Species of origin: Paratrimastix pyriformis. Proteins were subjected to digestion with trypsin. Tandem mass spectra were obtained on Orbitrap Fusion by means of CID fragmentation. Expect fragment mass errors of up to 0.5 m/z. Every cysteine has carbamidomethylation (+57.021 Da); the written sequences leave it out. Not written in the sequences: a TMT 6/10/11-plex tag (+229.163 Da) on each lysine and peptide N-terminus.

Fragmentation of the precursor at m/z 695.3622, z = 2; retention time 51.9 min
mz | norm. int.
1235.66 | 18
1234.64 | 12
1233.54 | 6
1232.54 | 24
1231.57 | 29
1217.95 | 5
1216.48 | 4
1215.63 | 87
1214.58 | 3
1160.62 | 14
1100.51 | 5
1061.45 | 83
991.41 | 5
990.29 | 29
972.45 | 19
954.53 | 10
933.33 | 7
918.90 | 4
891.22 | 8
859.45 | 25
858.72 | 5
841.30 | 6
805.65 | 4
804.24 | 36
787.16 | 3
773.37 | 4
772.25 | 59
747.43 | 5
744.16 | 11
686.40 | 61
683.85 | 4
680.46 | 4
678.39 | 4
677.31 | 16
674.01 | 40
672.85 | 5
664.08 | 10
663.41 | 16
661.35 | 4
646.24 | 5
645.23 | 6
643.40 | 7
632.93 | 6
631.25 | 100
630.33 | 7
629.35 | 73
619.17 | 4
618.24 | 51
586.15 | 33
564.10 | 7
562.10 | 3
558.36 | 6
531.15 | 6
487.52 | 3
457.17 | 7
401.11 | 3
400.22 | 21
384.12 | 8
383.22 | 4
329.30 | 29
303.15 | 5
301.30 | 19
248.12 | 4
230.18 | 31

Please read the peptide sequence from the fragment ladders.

Precursor: m/z 695.3622; charge: 2+; neutral mass: 1388.710 Da.

Take water plus a proton (19.018) as the start and read the y series from the C-terminus:
y(n) 618.24: +599.22 = an unassigned stretch
y(n) 747.43: +129.19 = E
y(n) 804.24: +56.81 = G
y(n) 933.33: +129.09 = E
y(n) 990.29: +56.96 = G
y(n) 1061.45: +71.16 = A
Mass difference, last y ion to MH+: 328.27 = V with the terminal +229.16

b ions read from the N-terminal end; the starting point is a proton (1.007):
b1 329.30: +328.29 = V with the terminal +229.16
b2 400.22: +70.92 = A
b3 457.17: +56.95 = G
b4 586.15: +128.98 = E
b5 643.40: +57.25 = G
b6 772.25: +128.85 = E
b7 859.45: +87.20 = S
b8 972.45: +113.00 = L/I
b9 1100.51: +128.06 = Q
b10 1215.63: +115.12 = D
Mass difference, last b ion to MH+ minus H2O: 156.08 = R

matched_peptide = VAGEGESLQDR; calculated_mass = 1388.710 Da. The steps do not tell L from I, so the letters chosen there are not shown by the ladders.

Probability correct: 99%
Annotated peaks: 301.30 [a1] | 329.30 [b1] | 400.22 [b2] | 457.17 [b3] | 558.36 [a4] | 586.15 [b4] | 618.24 [y5] | 619.17 [y5+i] | 643.40 [b5] | 686.40 [precursor-18^2] | 747.43 [y6] | 772.25 [b6] | 773.37 [b6+i] | 804.24 [y7] | 841.30 [b7-18] | 859.45 [b7] | 933.33 [y8] | 954.53 [b8-18] | 972.45 [b8] | 990.29 [y9] | 991.41 [y9+i] | 1061.45 [y10] | 1100.51 [b9] | 1215.63 [b10] | 1216.48 [b10+i]